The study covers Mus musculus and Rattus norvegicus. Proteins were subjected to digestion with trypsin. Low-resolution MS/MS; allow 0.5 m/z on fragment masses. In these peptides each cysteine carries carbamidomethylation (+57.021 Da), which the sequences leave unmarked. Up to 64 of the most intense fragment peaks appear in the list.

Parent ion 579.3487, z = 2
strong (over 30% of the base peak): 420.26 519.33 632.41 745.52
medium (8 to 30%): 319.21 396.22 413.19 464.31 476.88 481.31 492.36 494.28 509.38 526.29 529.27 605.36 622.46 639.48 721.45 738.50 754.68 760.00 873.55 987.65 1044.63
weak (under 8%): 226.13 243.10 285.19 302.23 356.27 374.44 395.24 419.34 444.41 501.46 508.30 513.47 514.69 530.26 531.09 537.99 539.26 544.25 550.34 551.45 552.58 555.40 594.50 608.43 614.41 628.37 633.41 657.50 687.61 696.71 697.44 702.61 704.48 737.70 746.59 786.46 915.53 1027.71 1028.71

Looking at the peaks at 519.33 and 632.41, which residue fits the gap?
Observed difference: 113.08. Matching residue: leucine or isoleucine (L/I). Residue mass: 113.08.

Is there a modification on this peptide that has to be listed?
No modification to report.

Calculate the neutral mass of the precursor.
1156.683 Da [(m/z − 1.00728) × 2].

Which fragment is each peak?
319.21 -> y3 | 420.26 -> y4 | 519.33 -> y5 | 632.41 -> y6 | 745.52 -> y7 | 873.55 -> y8 | 987.65 -> y9 | 494.28 -> y9++ | 1044.63 -> y10 | 285.19 -> b3 | 413.19 -> b4 | 526.29 -> b5 | 639.48 -> b6 | 738.50 -> b7 | 302.23 -> y3-NH3 | 614.41 -> y6-H2O | 395.24 -> b4-H2O | 396.22 -> b4-NH3 | 508.30 -> b5-H2O | 509.38 -> b5-NH3 | 622.46 -> b6-NH3 | 721.45 -> b7-NH3 | 633.41 -> y6 isotope | 746.59 -> y7 isotope

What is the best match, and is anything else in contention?
- LGNQLIVTATK (0.99)